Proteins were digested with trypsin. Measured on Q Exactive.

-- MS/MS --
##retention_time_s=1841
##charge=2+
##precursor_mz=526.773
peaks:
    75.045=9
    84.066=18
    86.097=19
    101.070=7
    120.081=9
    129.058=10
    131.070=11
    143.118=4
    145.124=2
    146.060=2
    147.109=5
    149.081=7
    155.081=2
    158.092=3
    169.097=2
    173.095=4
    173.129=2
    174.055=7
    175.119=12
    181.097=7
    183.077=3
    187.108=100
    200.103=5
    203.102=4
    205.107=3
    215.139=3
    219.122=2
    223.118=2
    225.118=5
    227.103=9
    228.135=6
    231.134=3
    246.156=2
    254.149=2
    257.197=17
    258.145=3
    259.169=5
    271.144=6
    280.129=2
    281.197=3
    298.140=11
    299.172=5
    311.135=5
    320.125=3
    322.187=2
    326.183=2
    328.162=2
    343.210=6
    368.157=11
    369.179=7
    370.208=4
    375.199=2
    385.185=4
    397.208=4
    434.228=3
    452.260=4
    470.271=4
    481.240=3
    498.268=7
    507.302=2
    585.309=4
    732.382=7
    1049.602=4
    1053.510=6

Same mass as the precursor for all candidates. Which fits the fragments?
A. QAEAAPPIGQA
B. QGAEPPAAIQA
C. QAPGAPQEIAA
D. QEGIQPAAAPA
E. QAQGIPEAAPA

Best fit: E

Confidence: confident
Peaks accounted for:
y2+: 187.108
y3+: 258.145
b2+: 200.103
b3+: 328.162
b4+: 385.185
b5+: 498.268
y2-H2O+: 169.097
b2-NH3+: 183.077
b3-NH3+: 311.135
b4-NH3+: 368.157
b5-NH3+: 481.240
a1+: 101.070
a5+: 470.271
int(PEA-H2O): 280.129
int(PEA): 298.140
int(QGI): 299.172
int(PEAA): 369.179
int(AQGI): 370.208
int(GIPE): 397.208
imm L/I: 86.097